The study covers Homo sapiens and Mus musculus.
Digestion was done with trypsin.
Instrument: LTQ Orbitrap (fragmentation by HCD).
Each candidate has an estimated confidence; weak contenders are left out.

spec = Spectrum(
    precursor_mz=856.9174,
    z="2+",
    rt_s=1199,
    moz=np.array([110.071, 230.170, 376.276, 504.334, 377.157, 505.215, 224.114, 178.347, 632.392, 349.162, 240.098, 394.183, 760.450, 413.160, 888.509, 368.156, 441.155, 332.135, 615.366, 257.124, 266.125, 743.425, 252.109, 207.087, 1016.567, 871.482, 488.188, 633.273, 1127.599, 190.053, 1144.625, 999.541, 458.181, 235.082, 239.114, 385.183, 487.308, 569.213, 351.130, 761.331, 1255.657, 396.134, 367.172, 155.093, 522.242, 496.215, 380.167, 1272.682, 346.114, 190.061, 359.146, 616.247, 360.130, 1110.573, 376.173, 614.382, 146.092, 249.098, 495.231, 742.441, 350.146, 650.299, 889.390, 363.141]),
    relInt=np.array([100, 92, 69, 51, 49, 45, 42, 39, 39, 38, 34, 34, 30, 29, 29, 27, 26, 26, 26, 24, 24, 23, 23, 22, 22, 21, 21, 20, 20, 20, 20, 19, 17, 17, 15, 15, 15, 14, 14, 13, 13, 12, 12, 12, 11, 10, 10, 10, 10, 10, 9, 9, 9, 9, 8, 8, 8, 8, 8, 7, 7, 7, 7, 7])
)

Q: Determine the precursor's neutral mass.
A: 1711.820 Da, the result of (m/z minus 1.00728) times 2.

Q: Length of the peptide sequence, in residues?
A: Its length is 11 residues.

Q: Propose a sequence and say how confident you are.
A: [+42.0106]-M[+15.9949]NHQQQQQQQK[+229.1629], probability 99%

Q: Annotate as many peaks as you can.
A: 376.276 y1; 504.334 y2; 632.392 y3; 760.450 y4; 888.509 y5; 1016.567 y6; 1144.625 y7; 1272.682 y8; 190.053 b1; 441.155 b3; 569.213 b4; 487.308 y2-NH3; 614.382 y3-H2O; 615.366 y3-NH3; 742.441 y4-H2O; 743.425 y4-NH3; 871.482 y5-NH3; 999.541 y6-NH3; 1127.599 y7-NH3; 1255.657 y8-NH3; 240.098 b2-CH4SO; 377.157 b3-CH4SO; 505.215 b4-CH4SO; 633.273 b5-CH4SO; 761.331 b6-CH4SO; 889.390 b7-CH4SO; 413.160 a3; 224.114 NH-CO internal; 252.109 NH internal; 257.124 QQ internal; 266.125 HQ internal; 380.167 NHQ internal; 385.183 QQQ internal; 394.183 HQQ internal; 522.242 HQQQ internal; 110.071 Imm-H; 230.170 intact tag

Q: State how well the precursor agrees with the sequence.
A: With a calculated m/z of 856.9204, the error comes to -3.5 ppm.

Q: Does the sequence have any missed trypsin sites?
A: No, none.

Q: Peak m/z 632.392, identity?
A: m/z 632.392 = y3; the last 3 residues (QQK), charge 1+.